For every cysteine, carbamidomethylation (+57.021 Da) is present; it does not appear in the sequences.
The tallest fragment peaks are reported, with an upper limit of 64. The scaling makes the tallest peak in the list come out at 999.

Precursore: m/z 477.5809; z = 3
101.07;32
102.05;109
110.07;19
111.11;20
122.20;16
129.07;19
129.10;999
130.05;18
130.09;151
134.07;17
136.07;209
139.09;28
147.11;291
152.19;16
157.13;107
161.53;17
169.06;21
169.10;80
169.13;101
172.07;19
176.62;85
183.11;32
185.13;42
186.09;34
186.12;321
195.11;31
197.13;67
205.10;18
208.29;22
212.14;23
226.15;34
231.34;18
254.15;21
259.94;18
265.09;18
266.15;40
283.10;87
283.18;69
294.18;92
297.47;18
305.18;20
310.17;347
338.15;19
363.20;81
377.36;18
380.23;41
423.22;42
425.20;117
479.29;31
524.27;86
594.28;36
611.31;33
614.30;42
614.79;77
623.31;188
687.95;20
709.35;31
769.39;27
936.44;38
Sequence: GKPPVENGQVDYK [99%]
Elemental formula: C63H99N17O21
Monoisotopic mass: 1429.7201 Da
Precursor mass error: +0.5 ppm
Explained intensity: 81%
Cleavages seen: 9 of 12
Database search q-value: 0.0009
Neutral mass: 1429.721 Da
Order not shown by the fragments: G1-K2, E6-N7, G8-Q9
Peak assignments: Q immonium (101.07), E immonium (102.05), y1-H2O (129.10), y1-NH3 (130.09), Y immonium (136.07), y1 (147.11), b2-NH3 (169.10), internal PV-CO (169.13), internal NG (172.07), internal GQ (186.09), b2 (186.12), internal PP (195.11), internal PV (197.13), internal KP (226.15), b3-NH3 (266.15), b3 (283.18), internal PPV (294.18), y2 (310.17), b4-NH3 (363.20), b4 (380.23), internal PPVE (423.22), y3 (425.20), b5 (479.29), y4 (524.27), internal PPVENG (594.28), y11-H2O(2+) (614.30), y11-NH3(2+) (614.79), y11(2+) (623.31), y6 (709.35)

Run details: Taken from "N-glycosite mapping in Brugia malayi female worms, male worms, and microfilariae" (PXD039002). Sample origin: Brugia malayi. Sample conditions: material: whole worms; time: adult female; treatment: PNGase F deglycosylation in 18O water; extract: total tryptic peptides (no enrichment). The digest was prepared with trypsin. Tandem mass spectra were obtained on Q Exactive by means of HCD fragmentation.